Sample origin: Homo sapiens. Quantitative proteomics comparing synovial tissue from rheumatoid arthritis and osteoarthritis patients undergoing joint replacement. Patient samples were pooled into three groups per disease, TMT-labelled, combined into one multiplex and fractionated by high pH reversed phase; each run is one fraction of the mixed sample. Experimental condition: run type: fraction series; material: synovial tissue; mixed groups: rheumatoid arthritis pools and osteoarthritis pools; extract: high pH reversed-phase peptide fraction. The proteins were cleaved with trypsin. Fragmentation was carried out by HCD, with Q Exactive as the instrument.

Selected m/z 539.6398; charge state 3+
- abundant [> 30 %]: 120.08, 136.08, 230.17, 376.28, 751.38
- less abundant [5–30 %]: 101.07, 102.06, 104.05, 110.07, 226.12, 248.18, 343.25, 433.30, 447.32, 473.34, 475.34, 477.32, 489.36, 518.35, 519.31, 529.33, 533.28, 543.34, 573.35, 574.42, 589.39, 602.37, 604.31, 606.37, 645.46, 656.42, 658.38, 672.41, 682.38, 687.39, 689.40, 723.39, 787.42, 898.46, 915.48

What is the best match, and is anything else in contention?
* (+229.16)-DTSAFFLETK(+229.16)	0.99

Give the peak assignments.
120.08 Imm-F, 376.28 y1, 230.17 tag ion, 751.38 b5, 604.31 b4, 477.32 y2, 606.37 y3, 102.06 Imm-E, 898.46 b6, 533.28 b3, 723.39 a5